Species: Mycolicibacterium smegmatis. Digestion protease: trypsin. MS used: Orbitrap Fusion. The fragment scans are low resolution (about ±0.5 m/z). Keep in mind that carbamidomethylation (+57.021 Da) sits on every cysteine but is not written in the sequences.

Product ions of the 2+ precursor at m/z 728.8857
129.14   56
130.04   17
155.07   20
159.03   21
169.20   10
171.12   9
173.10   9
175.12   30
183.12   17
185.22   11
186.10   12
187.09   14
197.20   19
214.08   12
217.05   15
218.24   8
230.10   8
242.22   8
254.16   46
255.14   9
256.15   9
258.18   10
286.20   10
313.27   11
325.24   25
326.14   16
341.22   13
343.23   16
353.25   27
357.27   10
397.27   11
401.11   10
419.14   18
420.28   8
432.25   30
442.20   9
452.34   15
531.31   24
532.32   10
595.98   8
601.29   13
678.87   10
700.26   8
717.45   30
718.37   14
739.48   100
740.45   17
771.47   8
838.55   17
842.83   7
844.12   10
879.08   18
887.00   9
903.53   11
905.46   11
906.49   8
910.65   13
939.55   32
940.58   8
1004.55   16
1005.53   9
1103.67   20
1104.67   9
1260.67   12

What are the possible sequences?
TDSDVTVPTVVPAR (prob. 99%)

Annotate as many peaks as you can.
y1: 175.12
b2: 217.05
b3-H2O: 286.20
y3-H2O: 325.24
y3: 343.23
b4-H2O: 401.11
b4: 419.14
y4: 442.20
b6-H2O: 601.29
b7-H2O: 700.26
y7: 739.48
y7 isotope: 740.45
y8: 838.55
y9: 939.55
y9 isotope: 940.58

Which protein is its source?
Aminoglycoside phosphotransferase (MSMEG_0270, A0QP47), residues 73 to 86.

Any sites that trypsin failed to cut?
None present.

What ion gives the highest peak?
m/z 739.48 corresponds to y7, i.e. the last 7 residues (PTVVPAR), charge 1+.